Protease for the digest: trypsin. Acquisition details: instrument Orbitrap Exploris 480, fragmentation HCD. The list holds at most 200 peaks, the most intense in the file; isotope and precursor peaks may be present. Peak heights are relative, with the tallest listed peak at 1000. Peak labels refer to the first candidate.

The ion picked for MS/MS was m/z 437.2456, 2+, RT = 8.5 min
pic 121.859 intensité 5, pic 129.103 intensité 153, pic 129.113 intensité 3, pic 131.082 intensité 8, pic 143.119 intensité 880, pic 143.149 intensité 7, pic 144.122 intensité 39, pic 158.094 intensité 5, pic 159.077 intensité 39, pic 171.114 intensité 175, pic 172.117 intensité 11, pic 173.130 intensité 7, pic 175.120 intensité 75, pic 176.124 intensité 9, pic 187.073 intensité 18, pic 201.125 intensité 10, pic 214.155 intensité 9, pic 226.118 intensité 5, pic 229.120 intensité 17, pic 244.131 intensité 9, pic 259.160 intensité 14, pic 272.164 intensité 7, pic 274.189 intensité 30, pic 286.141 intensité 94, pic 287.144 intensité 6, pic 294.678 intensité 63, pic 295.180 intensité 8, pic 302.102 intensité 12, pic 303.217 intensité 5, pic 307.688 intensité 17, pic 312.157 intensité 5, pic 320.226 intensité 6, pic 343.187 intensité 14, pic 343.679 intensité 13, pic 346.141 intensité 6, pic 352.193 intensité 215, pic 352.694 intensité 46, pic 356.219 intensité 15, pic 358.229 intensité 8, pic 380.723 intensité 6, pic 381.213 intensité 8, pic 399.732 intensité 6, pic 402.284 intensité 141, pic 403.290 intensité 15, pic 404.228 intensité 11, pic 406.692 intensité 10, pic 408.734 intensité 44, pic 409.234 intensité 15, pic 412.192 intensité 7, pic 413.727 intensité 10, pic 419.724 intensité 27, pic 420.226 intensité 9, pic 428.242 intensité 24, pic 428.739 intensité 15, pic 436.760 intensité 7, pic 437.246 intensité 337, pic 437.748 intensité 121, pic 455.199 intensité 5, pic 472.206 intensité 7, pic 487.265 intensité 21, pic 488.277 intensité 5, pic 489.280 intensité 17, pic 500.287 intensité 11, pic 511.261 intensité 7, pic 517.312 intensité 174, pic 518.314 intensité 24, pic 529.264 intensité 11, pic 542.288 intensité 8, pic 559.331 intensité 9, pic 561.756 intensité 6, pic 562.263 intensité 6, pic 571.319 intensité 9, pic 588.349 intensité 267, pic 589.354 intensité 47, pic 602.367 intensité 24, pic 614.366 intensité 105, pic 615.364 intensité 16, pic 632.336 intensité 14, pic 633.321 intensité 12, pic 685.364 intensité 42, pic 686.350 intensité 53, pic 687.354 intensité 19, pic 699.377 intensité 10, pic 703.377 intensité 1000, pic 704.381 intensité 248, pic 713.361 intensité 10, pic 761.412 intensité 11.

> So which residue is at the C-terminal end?
Arginine [R].

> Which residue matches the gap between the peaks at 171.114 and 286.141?
The peaks are 115.027 apart, matching aspartate (D) with residue mass 115.027.

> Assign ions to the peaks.
y1 +R = 175.120, y2 +V = 274.189, y3 +K = 402.284, y4 +D = 517.312, y4++ = 259.160, y5 +A = 588.349, y5++ = 294.678, y6 +D = 703.377, y6++ = 352.193, y7++ +I = 408.734, b2 +GI = 171.114, b3 +D = 286.141, b5 +AD = 472.206, b7 +KV = 699.377, y1-NH3 = 158.094, y4-NH3 = 500.287, y5-NH3 = 571.319, y6-H2O = 685.364, y6-NH3 = 686.350, y6-H2O++ = 343.187, y6-NH3++ = 343.679, y7-H2O++ = 399.732, a2 = 143.119, precursor-H2O++ = 428.242, precursor++ = 437.246, internal-DA-CO = 159.077, internal-DA = 187.073, internal-ID-CO = 201.125, internal-ID = 229.120, internal-DK = 244.131, internal-DAD = 302.102, immonium R = 129.113, a2 13C = 144.122, b2 13C = 172.117, y1 13C = 176.124, b3 13C = 287.144, y5++ 13C = 295.180, y6++ 13C = 352.694, y3 13C = 403.290, y7++ 13C = 409.234, precursor-H2O++ 13C = 428.739, precursor++ 13C = 437.748, y4 13C = 518.314, y5 13C = 589.354, y6-NH3 13C = 687.354, y6 13C = 704.381

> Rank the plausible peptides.
GIDADKVR (prob. 99%)

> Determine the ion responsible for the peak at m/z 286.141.
What appears at m/z 286.141 is b3, namely the first 3 residues (GID), charge 1+.

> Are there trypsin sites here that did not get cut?
Total missed: 1 (after K6).

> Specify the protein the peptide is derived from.
ATP-dependent Clp protease ATP-binding subunit ClpC (SAMN02745219_02750, A0A1M6JZ95, Desulfofundulus thermosubterraneus), residues 54 to 61.

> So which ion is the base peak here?
Ion: y6. m/z: 703.377. Corresponds to the last 6 residues (DADKVR), charge 1+.